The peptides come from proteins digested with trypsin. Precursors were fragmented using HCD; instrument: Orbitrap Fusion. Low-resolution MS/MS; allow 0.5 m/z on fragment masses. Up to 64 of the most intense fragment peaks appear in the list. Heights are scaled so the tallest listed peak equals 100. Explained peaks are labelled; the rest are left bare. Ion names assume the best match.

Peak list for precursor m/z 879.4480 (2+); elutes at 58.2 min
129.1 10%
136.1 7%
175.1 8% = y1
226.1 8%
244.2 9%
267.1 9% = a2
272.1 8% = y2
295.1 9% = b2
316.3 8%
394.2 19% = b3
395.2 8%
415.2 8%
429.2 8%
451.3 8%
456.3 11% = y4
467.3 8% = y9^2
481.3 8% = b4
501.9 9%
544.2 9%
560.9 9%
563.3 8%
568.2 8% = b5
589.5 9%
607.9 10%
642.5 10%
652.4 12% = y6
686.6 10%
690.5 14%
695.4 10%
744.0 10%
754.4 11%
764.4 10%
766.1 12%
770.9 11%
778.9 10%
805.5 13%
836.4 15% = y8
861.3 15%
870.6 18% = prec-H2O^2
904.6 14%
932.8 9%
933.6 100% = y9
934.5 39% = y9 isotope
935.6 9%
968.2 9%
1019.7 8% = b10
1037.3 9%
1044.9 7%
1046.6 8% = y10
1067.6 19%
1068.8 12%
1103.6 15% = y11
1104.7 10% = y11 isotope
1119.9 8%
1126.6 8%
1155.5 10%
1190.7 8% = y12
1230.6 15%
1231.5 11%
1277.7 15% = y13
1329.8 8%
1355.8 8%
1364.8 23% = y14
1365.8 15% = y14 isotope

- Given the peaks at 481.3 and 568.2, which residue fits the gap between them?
  The spacing comes out at 86.9. That corresponds to serine (S), residue mass 87.0.

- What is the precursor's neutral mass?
  Computed: 1756.881 Da. Method: (m/z − 1.00728) × 2.

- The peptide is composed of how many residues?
  It contains 17 residues.

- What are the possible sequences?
  M[+15.9949]FVSSSGLPPSPVPSPR
Chance of being right: 0.99